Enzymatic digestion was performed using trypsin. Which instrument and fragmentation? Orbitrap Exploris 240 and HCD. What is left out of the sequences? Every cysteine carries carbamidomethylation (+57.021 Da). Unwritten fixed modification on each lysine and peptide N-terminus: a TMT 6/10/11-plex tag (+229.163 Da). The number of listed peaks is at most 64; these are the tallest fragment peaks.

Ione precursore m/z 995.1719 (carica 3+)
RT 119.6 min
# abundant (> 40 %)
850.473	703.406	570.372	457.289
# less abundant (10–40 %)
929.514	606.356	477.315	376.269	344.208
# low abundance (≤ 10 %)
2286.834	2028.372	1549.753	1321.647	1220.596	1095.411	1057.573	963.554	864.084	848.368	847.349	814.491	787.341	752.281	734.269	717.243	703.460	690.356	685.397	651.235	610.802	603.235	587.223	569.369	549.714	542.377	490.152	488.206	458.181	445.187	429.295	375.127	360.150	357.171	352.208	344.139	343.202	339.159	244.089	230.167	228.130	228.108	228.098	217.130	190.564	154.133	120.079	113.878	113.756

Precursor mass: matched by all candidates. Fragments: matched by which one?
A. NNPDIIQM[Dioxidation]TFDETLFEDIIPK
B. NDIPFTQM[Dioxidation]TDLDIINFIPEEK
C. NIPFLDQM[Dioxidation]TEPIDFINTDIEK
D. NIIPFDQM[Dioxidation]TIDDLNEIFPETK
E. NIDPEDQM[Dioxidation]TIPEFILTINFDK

Choice D, NIIPFDQM[Dioxidation]TIDDLNEIFPETK.

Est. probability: 0.90
Marked peaks: 376.269 y1 +K, 477.315 y2 +T, 606.356 y3 +E, 703.406 y4 +P, 352.208 y4(2+), 850.473 y5 +F, 963.554 y6 +I, 344.208 b1 +N, 457.289 b2 +I, 570.372 b3 +I, 814.491 b5 +PF, 929.514 b6 +D, 1057.573 b7 +Q, 1220.596 b8 +M[Dioxidation], 1321.647 b9 +T, 1549.753 b11 +ID, 685.397 y4-H2O, 343.202 y4-H2O(2+), 429.295 a2, 542.377 a3, 228.130 LN internal, 244.089 DQ internal, 339.159 LNE-H2O internal, 344.139 IDD internal, 357.171 LNE internal, 360.150 PFD internal, 445.187 TIDD internal, 458.181 DDLN internal, 488.206 PFDQ internal, 651.235 PFDQM[Dioxidation] internal, 752.281 PFDQM[Dioxidation]T internal, 120.079 Imm-F, 230.167 intact tag